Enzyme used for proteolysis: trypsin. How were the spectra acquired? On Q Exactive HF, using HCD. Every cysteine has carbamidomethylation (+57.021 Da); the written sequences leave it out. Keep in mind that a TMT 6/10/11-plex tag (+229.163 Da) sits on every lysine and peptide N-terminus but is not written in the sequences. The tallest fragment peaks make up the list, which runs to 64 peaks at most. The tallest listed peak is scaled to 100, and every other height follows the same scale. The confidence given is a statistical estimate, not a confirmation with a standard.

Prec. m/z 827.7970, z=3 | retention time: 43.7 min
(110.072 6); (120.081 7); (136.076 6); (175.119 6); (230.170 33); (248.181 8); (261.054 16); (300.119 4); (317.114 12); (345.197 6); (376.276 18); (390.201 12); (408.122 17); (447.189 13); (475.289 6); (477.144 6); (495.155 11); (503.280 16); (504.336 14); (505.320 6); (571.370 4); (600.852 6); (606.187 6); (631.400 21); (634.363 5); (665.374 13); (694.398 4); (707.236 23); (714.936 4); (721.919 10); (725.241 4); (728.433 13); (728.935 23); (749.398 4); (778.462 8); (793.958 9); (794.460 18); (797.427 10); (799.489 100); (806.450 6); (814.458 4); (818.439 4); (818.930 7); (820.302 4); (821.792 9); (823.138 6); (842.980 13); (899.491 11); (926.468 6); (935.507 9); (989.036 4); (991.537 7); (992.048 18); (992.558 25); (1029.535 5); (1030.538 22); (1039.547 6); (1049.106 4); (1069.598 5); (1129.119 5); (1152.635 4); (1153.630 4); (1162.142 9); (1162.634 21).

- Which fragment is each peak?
  376.276 [y1 +K], 505.320 [y2 +E], 634.363 [y3 +E], 797.427 [y4 +Y], 926.468 [y5 +E], 1039.547 [y6 +L], 1152.635 [y7 +L], 345.197 [b1 +D], 600.852 [b7²⁺], 665.374 [b8²⁺ +E], 721.919 [b9²⁺ +L], 778.462 [b10²⁺ +L], 842.980 [b11²⁺ +E], 989.036 [b13²⁺ +YE], 821.792 [prec-H2O³⁺], 136.076 [imm. Y], 230.170 [intact tag], 1153.630 [y7+i]

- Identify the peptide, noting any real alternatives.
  {"DAALNKEELLEYEEK": 0.99}

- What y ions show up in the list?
  y1, y2, y3, y4, y5, y6 and y7.

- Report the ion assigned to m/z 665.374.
  The identity of the m/z 665.374 peak is b8²⁺: the first 8 residues (DAALNKEE), charge 2+.